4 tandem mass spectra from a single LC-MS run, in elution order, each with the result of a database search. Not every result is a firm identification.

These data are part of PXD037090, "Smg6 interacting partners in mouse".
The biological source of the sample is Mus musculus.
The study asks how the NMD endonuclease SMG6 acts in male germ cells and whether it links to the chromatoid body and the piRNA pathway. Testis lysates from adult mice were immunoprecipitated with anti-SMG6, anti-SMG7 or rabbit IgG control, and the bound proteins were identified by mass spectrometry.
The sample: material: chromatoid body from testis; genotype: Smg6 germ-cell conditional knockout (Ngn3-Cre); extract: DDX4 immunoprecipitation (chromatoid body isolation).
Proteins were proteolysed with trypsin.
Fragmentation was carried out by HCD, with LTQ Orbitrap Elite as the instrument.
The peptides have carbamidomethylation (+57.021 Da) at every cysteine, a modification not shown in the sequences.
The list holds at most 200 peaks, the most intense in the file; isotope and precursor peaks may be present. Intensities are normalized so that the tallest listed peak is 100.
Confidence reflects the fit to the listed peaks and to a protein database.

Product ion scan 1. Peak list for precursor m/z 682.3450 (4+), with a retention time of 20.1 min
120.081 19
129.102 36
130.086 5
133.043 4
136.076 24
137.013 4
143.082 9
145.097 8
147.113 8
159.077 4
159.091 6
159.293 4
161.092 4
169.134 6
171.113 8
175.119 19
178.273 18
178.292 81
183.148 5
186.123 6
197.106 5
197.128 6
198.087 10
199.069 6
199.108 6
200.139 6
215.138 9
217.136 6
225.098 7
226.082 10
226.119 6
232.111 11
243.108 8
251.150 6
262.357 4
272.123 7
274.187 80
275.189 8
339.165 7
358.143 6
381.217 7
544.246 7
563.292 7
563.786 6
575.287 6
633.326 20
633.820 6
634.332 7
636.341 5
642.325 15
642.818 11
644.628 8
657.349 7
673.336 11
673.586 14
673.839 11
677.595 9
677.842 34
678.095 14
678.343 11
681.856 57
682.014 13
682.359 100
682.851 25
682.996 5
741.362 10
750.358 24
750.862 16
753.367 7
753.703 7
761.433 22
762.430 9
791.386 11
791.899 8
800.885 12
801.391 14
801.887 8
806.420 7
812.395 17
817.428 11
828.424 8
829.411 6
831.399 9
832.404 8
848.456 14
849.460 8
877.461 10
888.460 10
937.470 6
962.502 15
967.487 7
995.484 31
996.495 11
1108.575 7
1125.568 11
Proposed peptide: QNLLDRTGNITSEGTYNSPFKDVR at M+1
How sure: probable
Other candidates: none close
Interpreted peaks:
  175.12 y1+
  274.19 y2+
  761.43 y6+
  381.22 y6++
  848.46 y7+
  962.50 y8+
  1125.57 y9+
  563.29 y9++
  642.33 y11++
  750.36 y13++
  828.42 y22+++
  243.11 b2+
  657.35 b12++
  800.89 b15++
  633.33 y11-H2O++
  633.82 y11-NH3++
  225.10 b2-H2O+
  226.08 b2-NH3+
  339.17 b3-NH3+
  995.48 b9-NH3+
  1108.58 b10-NH3+
  741.36 b14-H2O++
  791.90 b15-H2O++
  677.60 precursor-H2O++++
  677.84 precursor-NH3++++
  159.08 int. TG
  197.13 int. IT-H2O
  215.14 int. IT
  120.08 Imm-F
  136.08 Imm-Y
  275.19 y2+ iso1
  678.10 precursor-NH3++++ iso1
  678.34 precursor-NH3++++ iso2
  750.86 y13++ iso1
  762.43 y6+ iso1
  801.39 b15++ iso1
  801.89 b15++ iso2
  849.46 y7+ iso1
  996.50 b9-NH3+ iso1

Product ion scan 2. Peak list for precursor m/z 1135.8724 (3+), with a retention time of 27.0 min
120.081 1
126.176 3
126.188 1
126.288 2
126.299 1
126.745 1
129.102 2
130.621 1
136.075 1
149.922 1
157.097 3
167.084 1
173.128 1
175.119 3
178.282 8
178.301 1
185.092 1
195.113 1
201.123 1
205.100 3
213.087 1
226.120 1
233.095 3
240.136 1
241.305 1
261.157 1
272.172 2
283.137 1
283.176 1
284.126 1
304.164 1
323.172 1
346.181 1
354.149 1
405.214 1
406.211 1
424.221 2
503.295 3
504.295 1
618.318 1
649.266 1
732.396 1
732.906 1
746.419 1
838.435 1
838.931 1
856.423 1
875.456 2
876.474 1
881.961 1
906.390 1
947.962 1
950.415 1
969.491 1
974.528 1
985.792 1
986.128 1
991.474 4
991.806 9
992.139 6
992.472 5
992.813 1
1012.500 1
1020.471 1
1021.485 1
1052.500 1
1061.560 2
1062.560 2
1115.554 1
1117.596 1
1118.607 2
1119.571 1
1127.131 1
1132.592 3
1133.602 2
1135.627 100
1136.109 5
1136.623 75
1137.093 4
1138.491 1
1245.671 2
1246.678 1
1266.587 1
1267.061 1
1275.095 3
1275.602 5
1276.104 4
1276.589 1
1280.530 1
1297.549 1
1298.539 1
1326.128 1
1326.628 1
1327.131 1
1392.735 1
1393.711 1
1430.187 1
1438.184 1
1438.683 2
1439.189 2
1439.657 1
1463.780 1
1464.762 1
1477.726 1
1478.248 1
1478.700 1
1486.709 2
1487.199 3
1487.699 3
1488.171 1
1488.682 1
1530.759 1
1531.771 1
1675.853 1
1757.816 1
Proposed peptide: TMISPPQTPENADEMSPDAFLASVEKDAKER at M+1
How sure: confident
Other candidates: none close
Interpreted peaks:
  175.12 y1+
  304.16 y2+
  503.30 y4+
  618.32 y5+
  746.42 y6+
  875.46 y7+
  974.53 y8+
  1061.56 y9+
  1132.59 y10+
  1245.67 y11+
  1392.74 y12+
  1463.78 y13+
  732.40 y13++
  1675.85 y15+
  838.44 y15++
  881.96 y16++
  1275.10 y23++
  1438.18 y26++
  1486.71 y27++
  233.10 b2+
  346.18 b3+
  856.42 b8+
  1115.55 y10-NH3+
  1266.59 y23-NH3++
  205.10 a2+
  284.13 int. PDA
  323.17 int. PPQ
  424.22 int. PPQT
  120.08 Imm-F
  504.30 y4+ iso1
  838.93 y15++ iso1
  1062.56 y9+ iso1
  1133.60 y10+ iso1
  1246.68 y11+ iso1
  1275.60 y23++ iso1
  1276.10 y23++ iso2
  1438.68 y26++ iso1
  1439.19 y26++ iso2
  1487.20 y27++ iso1
  1487.70 y27++ iso2

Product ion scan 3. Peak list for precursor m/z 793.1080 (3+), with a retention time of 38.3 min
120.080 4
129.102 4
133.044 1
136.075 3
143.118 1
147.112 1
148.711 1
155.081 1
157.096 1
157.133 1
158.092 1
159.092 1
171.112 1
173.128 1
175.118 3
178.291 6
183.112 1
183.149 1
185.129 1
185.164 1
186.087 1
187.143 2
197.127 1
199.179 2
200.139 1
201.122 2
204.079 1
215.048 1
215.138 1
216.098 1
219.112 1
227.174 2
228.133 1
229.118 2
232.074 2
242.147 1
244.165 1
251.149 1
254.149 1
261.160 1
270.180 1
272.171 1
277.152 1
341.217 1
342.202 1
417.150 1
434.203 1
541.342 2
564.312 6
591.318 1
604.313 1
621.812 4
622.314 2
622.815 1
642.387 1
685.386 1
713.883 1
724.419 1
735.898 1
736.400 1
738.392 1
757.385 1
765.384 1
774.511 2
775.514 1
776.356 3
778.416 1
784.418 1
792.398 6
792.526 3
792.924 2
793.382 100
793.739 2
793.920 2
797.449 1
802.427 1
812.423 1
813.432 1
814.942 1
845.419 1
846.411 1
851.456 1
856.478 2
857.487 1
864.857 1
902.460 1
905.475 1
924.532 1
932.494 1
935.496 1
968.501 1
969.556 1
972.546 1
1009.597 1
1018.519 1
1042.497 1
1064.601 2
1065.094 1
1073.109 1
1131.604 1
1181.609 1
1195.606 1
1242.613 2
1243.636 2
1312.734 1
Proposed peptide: ACQGISVVIHTAAVIDVTGVIPR at M+1
How sure: likely
Other candidates: none close
Interpreted peaks:
  175.12 y1+
  272.17 y2+
  541.34 y5+
  642.39 y6+
  856.48 y8+
  969.56 y9+
  1073.11 y21++
  232.07 b2+
  417.15 b4+
  158.09 y1-NH3+
  724.42 y7-NH3+
  1064.60 y21-NH3++
  204.08 a2+
  857.49 y8+ iso1
  1065.09 y21-NH3++ iso1

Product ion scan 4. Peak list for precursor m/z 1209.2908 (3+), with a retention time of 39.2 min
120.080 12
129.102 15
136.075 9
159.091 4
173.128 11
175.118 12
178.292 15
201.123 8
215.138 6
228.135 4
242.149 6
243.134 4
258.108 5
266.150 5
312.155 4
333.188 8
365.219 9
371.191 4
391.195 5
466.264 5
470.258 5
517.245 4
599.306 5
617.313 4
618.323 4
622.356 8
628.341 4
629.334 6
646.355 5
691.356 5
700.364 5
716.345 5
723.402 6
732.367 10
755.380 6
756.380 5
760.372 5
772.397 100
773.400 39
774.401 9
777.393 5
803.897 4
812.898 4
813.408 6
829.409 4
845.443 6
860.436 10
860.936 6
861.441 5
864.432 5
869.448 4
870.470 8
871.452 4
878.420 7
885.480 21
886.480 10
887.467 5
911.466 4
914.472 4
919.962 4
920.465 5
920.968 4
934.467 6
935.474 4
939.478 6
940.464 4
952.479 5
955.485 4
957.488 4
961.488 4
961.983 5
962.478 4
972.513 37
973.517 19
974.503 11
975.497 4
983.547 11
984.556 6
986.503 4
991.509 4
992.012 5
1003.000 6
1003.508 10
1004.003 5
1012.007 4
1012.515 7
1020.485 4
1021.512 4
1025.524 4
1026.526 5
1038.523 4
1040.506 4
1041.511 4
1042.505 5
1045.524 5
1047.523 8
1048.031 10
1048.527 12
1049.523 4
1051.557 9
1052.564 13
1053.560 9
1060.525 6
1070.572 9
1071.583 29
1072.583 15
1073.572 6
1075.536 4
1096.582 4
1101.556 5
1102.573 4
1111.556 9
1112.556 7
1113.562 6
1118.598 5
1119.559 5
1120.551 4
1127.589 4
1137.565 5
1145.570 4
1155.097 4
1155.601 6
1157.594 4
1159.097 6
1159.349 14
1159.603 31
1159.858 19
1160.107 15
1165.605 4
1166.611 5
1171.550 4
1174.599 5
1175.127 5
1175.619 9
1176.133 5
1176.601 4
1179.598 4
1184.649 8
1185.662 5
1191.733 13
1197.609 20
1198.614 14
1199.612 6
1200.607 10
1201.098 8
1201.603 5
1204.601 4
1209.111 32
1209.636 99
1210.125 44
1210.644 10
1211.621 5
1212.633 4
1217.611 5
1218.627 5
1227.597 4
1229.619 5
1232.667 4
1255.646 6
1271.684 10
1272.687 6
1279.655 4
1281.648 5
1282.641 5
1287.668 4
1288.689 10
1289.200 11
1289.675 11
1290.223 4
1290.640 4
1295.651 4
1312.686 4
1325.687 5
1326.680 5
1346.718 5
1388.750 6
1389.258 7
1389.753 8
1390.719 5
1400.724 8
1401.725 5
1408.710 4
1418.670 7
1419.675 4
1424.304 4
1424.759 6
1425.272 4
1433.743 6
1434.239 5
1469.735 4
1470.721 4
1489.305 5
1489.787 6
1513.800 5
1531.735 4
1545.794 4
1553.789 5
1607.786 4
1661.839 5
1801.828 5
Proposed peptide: TLFGNLMSSSVSALDTITTTALESLVSIPENVSAR at M+1
How sure: probable
Other candidates: none close
Interpreted peaks:
  175.12 y1+
  333.19 y3+
  772.40 y7+
  885.48 y8+
  972.51 y9+
  1071.58 y10+
  1184.65 y11+
  1271.68 y12+
  1400.72 y13+
  1513.80 y14+
  1051.56 y20++
  1165.61 y22++
  1424.76 y28++
  215.14 b2+
  646.36 b6+
  777.39 b7+
  864.43 b8+
  1137.57 b11+
  1295.65 b13+
  1408.71 b14+
  755.38 y7-NH3+
  955.49 y9-NH3+
  628.34 b6-H2O+
  629.33 b6-NH3+
  760.37 b7-NH3+
  1020.49 b10-H2O+
  1119.56 b11-H2O+
  1390.72 b14-H2O+
  1607.79 b16-NH3+
  120.08 Imm-F
  756.38 y7-NH3+ iso1
  773.40 y7+ iso1
  774.40 y7+ iso2
  886.48 y8+ iso1
  973.52 y9+ iso1
  1072.58 y10+ iso1
  1185.66 y11+ iso1
  1272.69 y12+ iso1
  1401.73 y13+ iso1
  1425.27 y28++ iso1